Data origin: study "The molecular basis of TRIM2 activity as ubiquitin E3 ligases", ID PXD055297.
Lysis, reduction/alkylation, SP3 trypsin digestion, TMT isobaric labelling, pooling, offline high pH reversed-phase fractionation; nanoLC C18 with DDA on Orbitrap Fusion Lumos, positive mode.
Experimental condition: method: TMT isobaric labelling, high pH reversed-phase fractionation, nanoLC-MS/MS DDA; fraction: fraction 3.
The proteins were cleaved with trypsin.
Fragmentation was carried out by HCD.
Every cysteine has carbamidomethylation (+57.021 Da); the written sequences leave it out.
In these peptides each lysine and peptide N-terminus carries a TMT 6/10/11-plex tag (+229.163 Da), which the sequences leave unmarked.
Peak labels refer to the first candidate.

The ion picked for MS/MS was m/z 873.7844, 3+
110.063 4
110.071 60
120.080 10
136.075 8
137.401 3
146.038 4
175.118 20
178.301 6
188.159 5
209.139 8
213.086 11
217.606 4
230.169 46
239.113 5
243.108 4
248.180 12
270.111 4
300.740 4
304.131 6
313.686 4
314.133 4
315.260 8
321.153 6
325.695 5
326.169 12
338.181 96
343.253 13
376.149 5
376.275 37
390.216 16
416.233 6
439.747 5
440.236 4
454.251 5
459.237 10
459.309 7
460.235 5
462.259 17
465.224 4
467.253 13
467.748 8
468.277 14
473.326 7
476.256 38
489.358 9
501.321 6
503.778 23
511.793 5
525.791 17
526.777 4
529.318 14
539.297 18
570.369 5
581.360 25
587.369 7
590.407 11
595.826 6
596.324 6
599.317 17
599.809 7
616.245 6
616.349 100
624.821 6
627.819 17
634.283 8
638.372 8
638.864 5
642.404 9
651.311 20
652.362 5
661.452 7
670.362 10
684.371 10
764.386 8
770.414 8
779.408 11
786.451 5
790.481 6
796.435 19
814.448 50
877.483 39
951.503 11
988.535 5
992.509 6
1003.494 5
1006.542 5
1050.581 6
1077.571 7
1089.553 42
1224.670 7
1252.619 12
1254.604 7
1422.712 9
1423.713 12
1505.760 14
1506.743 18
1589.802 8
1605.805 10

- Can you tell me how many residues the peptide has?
  21 residues long.

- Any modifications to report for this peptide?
  Yes, list oxidation on M9.

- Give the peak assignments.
  y(1) +R 175.12 | y(2) +Y 338.18 | y(5) +PTD 651.31 | y(6) +L 764.39 | y(7) +L 877.48 | y(8) +D 992.51 | y(9) +P 1089.55 | y(10) +Y 1252.62 | y(12) +GL 1422.71 | b(1) +L 343.25 | b(3) +GT 501.32 | b(4) +D 616.35 | b(6) +PT 814.45 | b(7) +H 951.50 | b(7)²⁺ 476.26 | b(8) +V 1050.58 | b(8)²⁺ 525.79 | b(9)²⁺ +M[Oxidation] 599.32 | b(10)²⁺ +G 627.82 | b(11)²⁺ +L 684.37 | y(2)-NH3 321.15 | y(5)-NH3 634.28 | y(13)-CH4SO 1505.76 | b(6)-H2O 796.44 | b(7)-H2O²⁺ 467.25 | a(1) 315.26 | a(3) 473.33 | a(6) 786.45 | int. DP 213.09 | int. TH 239.11 | int. VM[Oxidation]G 304.13 | int. TDP 314.13 | int. PDL 326.17 | int. YPD 376.15 | imm H 110.07 | imm Y 136.08 | tag ion 230.17 | y(12) 13C 1423.71

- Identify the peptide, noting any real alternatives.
  LGTDPTHVM[Oxidation]GLYPDLLPTDYR
Probability correct: 99%

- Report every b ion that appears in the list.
  b1, b3, b4, b6, b7, b8, b9, b10 and b11.